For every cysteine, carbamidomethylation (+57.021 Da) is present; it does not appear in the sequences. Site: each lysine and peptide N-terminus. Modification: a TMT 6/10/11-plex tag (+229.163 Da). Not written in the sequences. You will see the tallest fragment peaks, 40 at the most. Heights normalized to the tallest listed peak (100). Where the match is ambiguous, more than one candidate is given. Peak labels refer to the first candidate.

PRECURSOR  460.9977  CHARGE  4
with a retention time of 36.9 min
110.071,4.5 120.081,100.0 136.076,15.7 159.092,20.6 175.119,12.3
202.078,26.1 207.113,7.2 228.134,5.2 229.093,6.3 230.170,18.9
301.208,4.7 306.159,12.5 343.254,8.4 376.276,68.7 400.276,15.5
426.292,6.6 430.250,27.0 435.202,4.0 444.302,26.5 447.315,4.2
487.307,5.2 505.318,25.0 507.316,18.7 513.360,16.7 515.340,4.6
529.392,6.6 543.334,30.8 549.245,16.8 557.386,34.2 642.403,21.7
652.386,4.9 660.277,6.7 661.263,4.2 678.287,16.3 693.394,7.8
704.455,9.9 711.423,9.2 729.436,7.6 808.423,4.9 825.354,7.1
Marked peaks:
- imm. Y, 136.076
- imm. W, 159.092
- whole tag, 230.170
- b1, 301.208
- y1, 376.276
- b2, 430.250
- y2, 507.316
- a3, 515.340
- b3, 543.334
- b4, 642.403
- y3, 693.394
- y4, 808.423
Call: AELVNNYDWMK (confident)
Elemental formula: C78[13C]8H131N17[15N]2O23S | Explained intensity: 37% | Bond coverage: 8 of 10 | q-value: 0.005 | Residues the ladder does not order: N5-Y7

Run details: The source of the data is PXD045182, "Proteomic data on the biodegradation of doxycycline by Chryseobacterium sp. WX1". The analysed material came from Chryseobacterium sp. P567. Proteolysis was carried out with trypsin. Fragmentation: HCD; instrument: Orbitrap Exploris 480.